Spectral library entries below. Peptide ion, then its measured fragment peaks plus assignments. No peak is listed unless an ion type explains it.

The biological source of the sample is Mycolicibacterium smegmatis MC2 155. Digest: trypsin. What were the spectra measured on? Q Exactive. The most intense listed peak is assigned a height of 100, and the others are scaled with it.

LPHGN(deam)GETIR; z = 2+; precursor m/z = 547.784
84.045 7 immonium E-H2O
86.097 56 immonium L/I
110.072 100 immonium H
112.087 9 immonium R-NH3
158.092 9 y1-NH3
167.094 5 int. HG-CO
175.120 34 y1
183.149 12 a2
187.072 8 int. GE
195.089 14 int. HG
207.126 5 int. PH-CO
211.145 8 b2
235.120 21 int. PH
271.177 4 y2-NH3
288.204 6 y2
330.193 7 b3-H2O
348.205 6 b3
389.250 6 y3
442.716 89 y8++
482.237 8 y9-H2O++
491.244 19 y9++
575.317 30 y5
747.365 59 y7
884.425 17 y8
Probability: 99%